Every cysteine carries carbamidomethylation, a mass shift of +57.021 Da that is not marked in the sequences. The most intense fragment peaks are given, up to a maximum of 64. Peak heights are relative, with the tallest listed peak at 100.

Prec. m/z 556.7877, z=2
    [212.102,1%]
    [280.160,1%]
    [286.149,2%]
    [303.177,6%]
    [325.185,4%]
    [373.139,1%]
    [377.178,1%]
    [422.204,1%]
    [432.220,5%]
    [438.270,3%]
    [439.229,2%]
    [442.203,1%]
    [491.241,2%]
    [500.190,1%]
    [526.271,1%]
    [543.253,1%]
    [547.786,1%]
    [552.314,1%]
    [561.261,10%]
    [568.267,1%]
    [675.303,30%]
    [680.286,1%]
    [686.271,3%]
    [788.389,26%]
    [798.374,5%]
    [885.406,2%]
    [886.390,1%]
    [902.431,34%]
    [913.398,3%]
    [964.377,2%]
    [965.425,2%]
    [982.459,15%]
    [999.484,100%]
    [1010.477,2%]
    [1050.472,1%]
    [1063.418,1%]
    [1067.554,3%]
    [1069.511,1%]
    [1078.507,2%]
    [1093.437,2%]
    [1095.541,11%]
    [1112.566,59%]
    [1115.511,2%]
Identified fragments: y6 at 788.389; y7 +N at 902.431; y8 +P at 999.484; b3 +LPN at 325.185; b4 +N at 439.229; b5 +E at 568.267; y7-NH3 at 885.406; y8-NH3 at 982.459; y8-H2O(2+) at 491.241; b4-NH3 at 422.204; p-H2O(2+) at 547.786; p at 1112.566; internal PN at 212.102
Proposed peptide: LPNNEDRVR (0.99)
Molecular formula: C45H77N17O16
Calculated mass: 1111.5734 Da
Precursor error: -11.3 ppm
Explained intensity: 70%
Bonds covered: 5 of 8
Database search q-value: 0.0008
From protein: Adenomatous polyposis coli protein (APC, P25054)
Neutral mass: 1111.561 Da
Residues whose order the peaks leave open: D6-R9

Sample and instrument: The analysed material came from Homo sapiens. Experimental condition: strain: Caco-2; material: cells. The protease here was trypsin. Spectra from Q Exactive. Peaks come from MaxQuant's processed lists, in which most multiply charged fragments are given as 1+.